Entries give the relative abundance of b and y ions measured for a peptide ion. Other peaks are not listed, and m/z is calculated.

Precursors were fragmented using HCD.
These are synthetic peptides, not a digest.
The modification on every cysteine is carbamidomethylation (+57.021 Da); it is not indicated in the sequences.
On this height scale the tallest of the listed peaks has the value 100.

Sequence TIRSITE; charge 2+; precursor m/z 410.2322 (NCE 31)
148.060:100.00% = y1
215.139:9.00% = b2
249.108:45.00% = y2
371.240:28.00% = b3
458.272:62.01% = b4
571.356:72.02% = b5
605.325:50.00% = y5
672.404:27.00% = b6
718.409:13.00% = y6

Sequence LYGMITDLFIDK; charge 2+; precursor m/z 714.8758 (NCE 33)
147.113:7.00% = y1
262.140:28.00% = y2
277.155:43.99% = b2
334.176:98.00% = b3
375.224:26.00% = y3
465.217:13.00% = b4
522.292:37.99% = y4
578.301:1.00% = b5
635.376:28.00% = y5
750.403:23.00% = y6
794.375:3.00% = b7
851.451:74.02% = y7
964.535:54.98% = y8
1095.575:14.00% = y9
1152.597:100.00% = y10
1315.660:13.00% = y11

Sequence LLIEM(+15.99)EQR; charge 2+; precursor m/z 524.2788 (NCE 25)
175.119:4.00% = y1
227.175:73.00% = b2
303.178:6.00% = y2
340.259:8.00% = b3
354.653:2.00% = y5^2
411.195:50.00% = y6^2
432.220:6.00% = y3
467.737:14.00% = y7^2
469.302:3.00% = b4
579.255:18.99% = y4
708.298:58.01% = y5
745.380:1.00% = b6
821.382:100.00% = y6
934.466:10.00% = y7

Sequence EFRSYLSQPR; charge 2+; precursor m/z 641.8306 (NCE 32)
175.119:16.00% = y1
272.172:11.00% = y2
433.219:6.00% = b3
487.262:10.00% = y4
503.775:4.00% = y8^2
577.309:100.00% = y9^2
600.346:12.00% = y5
763.410:10.00% = y6
796.399:6.00% = b6
850.442:28.00% = y7
883.431:7.00% = b7
1011.489:20.00% = b8
1108.542:3.00% = b9

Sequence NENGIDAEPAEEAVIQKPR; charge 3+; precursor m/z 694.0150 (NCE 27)
244.093:40.99% = b2
272.172:10.00% = y2
321.208:1.00% = y5^2
358.136:8.00% = b3
370.742:1.00% = y6^2
400.267:6.00% = y3
406.261:2.00% = y7^2
415.157:15.00% = b4
470.782:2.00% = y8^2
528.241:5.00% = b5
528.325:9.00% = y4
535.304:2.00% = y9^2
619.349:66.99% = y11^2
641.409:14.00% = y5
643.268:2.00% = b6
683.870:18.01% = y12^2
719.388:30.00% = y13^2
740.478:8.00% = y6
776.902:100.00% = y14^2
811.515:7.00% = y7
833.444:17.00% = y15^2
843.348:3.00% = b8
861.955:41.99% = y16^2
918.976:62.01% = y17^2
940.557:7.00% = y8
983.497:1.00% = y18^2
1069.600:3.00% = y9
1237.690:25.00% = y11
1366.733:2.00% = y12
1552.797:1.00% = y14